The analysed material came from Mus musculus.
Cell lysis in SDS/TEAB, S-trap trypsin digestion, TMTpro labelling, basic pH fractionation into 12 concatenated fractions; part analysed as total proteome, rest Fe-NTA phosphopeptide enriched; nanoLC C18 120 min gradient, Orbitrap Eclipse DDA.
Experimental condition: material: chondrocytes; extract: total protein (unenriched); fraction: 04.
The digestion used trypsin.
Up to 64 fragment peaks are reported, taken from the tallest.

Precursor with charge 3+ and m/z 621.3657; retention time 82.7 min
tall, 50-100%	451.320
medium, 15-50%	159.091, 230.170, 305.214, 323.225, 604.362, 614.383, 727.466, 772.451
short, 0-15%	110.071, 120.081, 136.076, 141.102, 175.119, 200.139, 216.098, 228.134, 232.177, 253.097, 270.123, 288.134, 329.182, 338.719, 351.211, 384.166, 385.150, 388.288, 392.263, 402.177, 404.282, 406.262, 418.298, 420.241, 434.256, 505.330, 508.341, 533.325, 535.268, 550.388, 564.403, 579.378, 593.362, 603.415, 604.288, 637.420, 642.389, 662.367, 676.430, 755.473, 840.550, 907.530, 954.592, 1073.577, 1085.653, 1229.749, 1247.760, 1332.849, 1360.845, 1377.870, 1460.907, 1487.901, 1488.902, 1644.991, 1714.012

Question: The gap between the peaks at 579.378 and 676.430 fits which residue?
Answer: The gap comes to 97.052. The residue that fits is proline (P), residue mass 97.053.

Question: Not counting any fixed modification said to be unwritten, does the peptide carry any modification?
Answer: Yes, the peptide carries a TMTpro tag on the N-terminus and a TMTpro tag on K13.

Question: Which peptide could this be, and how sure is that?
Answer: [TMTpro]-LADPAVSDLPAGK[TMTpro] (confidence 98%)

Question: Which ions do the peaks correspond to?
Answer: 451.320 y1, 508.341 y2, 579.378 y3, 676.430 y4, 338.719 y4 2+, 418.298 b1, 604.362 b3, 772.451 b5, 1073.577 b8, 305.214 tag ion